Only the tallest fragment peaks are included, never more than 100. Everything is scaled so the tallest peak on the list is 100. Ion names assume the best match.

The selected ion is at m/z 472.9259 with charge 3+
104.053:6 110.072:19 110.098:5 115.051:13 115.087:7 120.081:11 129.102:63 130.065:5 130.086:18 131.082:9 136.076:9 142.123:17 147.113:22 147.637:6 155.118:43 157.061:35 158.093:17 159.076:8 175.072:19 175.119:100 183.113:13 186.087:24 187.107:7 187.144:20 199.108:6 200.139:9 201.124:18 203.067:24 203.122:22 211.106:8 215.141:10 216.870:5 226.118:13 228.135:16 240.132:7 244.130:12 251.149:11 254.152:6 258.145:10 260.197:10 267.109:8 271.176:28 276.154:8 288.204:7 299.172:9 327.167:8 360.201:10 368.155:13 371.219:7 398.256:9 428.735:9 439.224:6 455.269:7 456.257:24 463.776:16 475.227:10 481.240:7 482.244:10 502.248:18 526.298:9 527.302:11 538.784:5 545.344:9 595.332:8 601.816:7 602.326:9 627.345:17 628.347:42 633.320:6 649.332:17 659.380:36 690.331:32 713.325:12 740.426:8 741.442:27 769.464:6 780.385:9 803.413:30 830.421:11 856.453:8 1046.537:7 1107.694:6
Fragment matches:
ion	m/z
y1 +R	175.12
y6	690.33
y7 +L	803.41
y9 +DK	1046.54
y11^2+ +GV	601.82
b2 +IT	215.14
y1-17	158.09
b3-18	254.15
a2	187.14
int LGG	228.14
int TGV	258.15
H immonium	110.07
Y immonium	136.08
Interpretation: ITGVDKLGGYTHR
Confidence in the match: 99%
Modifications: none | Theoretical neutral mass: 1415.7521 Da | Matched intensity: 23% | Cleavages seen: 5 of 12 | Order not fixed by the main ion series: I1-T2, G3-V4, D5-K6, G8-H12

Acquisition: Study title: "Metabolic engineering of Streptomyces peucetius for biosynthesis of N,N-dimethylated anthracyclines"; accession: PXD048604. Source species: Streptomyces peucetius subsp. caesius. Peptides were produced with trypsin as the protease. Acquired on Q Exactive HF with HCD.